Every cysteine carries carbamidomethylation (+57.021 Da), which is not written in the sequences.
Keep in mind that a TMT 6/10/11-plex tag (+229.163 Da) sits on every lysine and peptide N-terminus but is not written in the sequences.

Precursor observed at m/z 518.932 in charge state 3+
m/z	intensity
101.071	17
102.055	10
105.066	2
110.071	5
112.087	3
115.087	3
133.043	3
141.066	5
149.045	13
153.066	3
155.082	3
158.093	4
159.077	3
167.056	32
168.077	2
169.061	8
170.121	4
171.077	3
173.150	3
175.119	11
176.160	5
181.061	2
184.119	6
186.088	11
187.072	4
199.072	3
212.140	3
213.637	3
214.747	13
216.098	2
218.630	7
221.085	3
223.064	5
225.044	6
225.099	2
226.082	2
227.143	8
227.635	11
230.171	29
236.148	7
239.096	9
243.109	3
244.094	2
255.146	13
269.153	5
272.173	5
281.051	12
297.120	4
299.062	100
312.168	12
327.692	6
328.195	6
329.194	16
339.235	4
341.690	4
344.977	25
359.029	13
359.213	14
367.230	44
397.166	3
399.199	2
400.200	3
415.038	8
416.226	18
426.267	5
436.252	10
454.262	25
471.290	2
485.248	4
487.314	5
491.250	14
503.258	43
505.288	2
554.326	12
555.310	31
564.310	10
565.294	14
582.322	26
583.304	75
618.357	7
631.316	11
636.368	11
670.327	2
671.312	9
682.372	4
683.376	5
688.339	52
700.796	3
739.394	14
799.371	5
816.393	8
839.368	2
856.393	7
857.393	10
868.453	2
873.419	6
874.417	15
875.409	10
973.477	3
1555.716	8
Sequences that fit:
1. HSQ(+0.98)VGQGQSSGPR (confidence 0.75)
Precursor neutral mass: 1553.774 Da
Peak labels:
175.119	y_1
272.173	y_2
329.194	y_3
416.226	y_4
503.258	y_5
631.316	y_6
688.339	y_7
816.393	y_8
873.419	y_9
367.230	b_1
184.119	b_1++
454.262	b_2
227.635	b_2++
583.304	b_3
682.372	b_4
341.690	b_4++
739.394	b_5
158.093	y_1-NH3
255.146	y_2-NH3
312.168	y_3-NH3
399.199	y_4-NH3
485.248	y_5-H2O
670.327	y_7-H2O
671.312	y_7-NH3
799.371	y_8-NH3
856.393	y_9-NH3
436.252	b_2-H2O
218.630	b_2-H2O++
565.294	b_3-H2O
339.235	a_1
426.267	a_2
555.310	a_3
155.082	GP internal
186.088	GQ internal
216.098	QS internal
243.109	GQG internal
101.071	imm(Q)
110.071	imm(H)
112.087	imm(R-NH3)
230.171	whole tag

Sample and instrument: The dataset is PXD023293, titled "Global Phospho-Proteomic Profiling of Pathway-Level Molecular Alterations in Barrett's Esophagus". The sample was prepared from Homo sapiens. Sample conditions: material: esophageal biopsy; multiplexed: Barrett's esophagus, paired adjacent normal and non-Barrett's control biopsies. Proteins were digested with trypsin. Mass spectrometer: Q Exactive HF-X. Where isotope peaks gave a fragment's charge, it was converted to its singly charged m/z.